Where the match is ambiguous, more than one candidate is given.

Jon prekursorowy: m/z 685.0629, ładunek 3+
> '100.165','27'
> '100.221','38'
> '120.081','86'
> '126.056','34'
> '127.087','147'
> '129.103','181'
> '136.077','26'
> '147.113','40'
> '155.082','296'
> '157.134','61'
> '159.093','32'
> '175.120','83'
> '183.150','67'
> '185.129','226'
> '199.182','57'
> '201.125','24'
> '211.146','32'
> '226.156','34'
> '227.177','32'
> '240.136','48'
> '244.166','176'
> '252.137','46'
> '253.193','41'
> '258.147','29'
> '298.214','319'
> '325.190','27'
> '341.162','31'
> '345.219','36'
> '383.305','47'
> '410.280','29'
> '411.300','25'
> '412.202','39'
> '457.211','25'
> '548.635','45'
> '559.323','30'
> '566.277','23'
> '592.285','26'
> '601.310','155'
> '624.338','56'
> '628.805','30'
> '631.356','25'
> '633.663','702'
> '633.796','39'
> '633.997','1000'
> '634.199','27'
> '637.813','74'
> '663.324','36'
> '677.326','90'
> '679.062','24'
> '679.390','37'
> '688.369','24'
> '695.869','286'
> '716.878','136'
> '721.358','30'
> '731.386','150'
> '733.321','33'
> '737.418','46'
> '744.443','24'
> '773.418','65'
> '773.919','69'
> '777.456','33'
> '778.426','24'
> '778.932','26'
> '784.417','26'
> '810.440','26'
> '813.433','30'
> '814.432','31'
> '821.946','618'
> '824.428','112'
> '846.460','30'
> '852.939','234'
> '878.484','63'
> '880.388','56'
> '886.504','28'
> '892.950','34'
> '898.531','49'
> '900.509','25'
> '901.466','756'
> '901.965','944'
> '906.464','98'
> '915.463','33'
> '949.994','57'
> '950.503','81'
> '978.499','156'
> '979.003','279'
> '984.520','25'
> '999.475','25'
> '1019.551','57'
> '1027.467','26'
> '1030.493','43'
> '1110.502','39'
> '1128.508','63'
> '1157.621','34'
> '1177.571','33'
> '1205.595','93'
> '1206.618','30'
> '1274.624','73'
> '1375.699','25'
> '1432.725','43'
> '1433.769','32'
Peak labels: {"y1 +R": 175.12, "y3 +AV": 345.22, "y6 +NMM": 721.36, "y8 +GK": 906.46, "y9 +I": 1019.55, "y11 +GE": 1205.60, "y13 +GL": 1375.70, "y13++": 688.37, "y14 +G": 1432.73, "y14++": 716.88, "y15++ +L": 773.42, "y16++ +P": 821.95, "y17++ +I": 878.48, "b2 +LA": 185.13, "b3 +L": 298.21, "b4 +I": 411.30, "y10-NH3++": 566.28, "y16-NH3++": 813.43, "b17-NH3++": 846.46, "a2": 157.13, "a4": 383.31, "precursor-H2O+++": 679.06, "precursor-NH3+++": 679.39, "int PLGG": 325.19, "y15++ isotope": 773.92}
First choice: LALIPLGGLGEIGKNMMAVR, high, 99%
Mods: none | Explained intensity: 22% | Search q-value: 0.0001 | Order not fixed by the main ion series: L1-A2, G8-L9, G10-E11, G13-K14, N15-M17, A18-V19

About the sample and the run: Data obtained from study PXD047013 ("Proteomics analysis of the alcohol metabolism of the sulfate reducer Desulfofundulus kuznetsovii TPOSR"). Origin (species): Desulfofundulus sp. TPOSR. Conditions of this sample: strain: TPOSR (DSM 110707); genome: GCF_011393055.1; material: cells; treatment: lactate (20 mM) as electron donor; time: mid-exponential phase. Enzyme used for proteolysis: trypsin. Instrument used: Orbitrap Exploris 480. Fragmentation used: HCD.